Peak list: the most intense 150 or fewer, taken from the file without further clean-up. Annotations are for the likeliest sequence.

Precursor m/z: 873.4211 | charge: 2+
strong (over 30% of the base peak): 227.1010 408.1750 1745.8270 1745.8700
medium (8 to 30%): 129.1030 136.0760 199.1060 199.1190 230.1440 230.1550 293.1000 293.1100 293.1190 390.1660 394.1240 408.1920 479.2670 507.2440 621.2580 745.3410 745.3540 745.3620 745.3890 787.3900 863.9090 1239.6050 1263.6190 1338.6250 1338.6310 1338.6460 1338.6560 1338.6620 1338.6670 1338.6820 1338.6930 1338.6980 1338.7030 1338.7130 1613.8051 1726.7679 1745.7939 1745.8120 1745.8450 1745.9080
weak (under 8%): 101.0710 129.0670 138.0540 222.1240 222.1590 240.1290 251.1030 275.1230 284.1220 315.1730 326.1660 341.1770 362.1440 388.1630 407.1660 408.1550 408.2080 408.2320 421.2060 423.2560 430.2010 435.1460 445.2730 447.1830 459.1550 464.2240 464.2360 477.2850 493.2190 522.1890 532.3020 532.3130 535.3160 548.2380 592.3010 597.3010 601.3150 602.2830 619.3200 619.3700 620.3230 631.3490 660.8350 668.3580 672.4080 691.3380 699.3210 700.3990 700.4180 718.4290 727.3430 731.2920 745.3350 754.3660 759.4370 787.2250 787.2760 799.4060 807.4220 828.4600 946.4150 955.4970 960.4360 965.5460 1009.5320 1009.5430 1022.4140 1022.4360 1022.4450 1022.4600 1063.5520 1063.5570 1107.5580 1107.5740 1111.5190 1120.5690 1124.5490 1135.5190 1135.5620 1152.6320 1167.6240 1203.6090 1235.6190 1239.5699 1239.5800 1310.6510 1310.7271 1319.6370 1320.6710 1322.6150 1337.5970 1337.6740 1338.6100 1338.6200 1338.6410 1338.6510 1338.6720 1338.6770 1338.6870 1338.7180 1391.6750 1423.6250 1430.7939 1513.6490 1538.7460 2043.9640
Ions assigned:
- 408.1750: y3+ +PEY
- 507.2440: y4+ +V
- 532.3130: b5+
- 1009.5320: b9+
- 1124.5490: b10+ +D
- 1239.5800: b11+ +D
- 1338.6560: b12+ +V
- 293.1100: y2-H2O+
- 390.1660: y3-H2O+
- 727.3430: y12-NH3++
- 700.3990: b7-H2O+
- 828.4600: b8-H2O+
- 660.8350: b12-H2O++
- 1310.6510: a12+
- 1745.8270: p+
- 101.0710: imm(Q)
- 136.0760: imm(Y)
Top candidate: SSTKKSVQYDDVPEY
Reliability: 0.90
Calculated monoisotopic mass: 1744.8156 Da
Matched intensity: 20%
Bonds covered: 5 of 14
Protein's organism: Homo sapiens
Stretches of unproven order: S1-K5, S6-Y9, P13-Y15

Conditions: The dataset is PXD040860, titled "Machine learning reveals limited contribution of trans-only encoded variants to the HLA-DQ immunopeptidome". Material from Homo sapiens was analysed. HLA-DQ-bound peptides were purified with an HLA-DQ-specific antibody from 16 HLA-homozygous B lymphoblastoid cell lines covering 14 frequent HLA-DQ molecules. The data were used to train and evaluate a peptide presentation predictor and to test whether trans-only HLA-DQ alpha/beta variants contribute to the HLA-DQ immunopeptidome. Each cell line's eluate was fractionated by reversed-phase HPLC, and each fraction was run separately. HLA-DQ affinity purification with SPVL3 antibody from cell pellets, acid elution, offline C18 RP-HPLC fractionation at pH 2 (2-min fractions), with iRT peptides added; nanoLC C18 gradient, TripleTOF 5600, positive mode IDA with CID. Sample details: run type: fraction series; strain: IHW09084; material: HLA-homozygous B lymphoblastoid cells; medium: RPMI with 15% fetal bovine serum and sodium pyruvate; extract: HLA-DQ-bound peptides (SPVL3 antibody affinity eluate); fraction: RP-HPLC fraction 18. Sample preparation did not include digestion with a protease. Source instrument: TripleTOF 5600.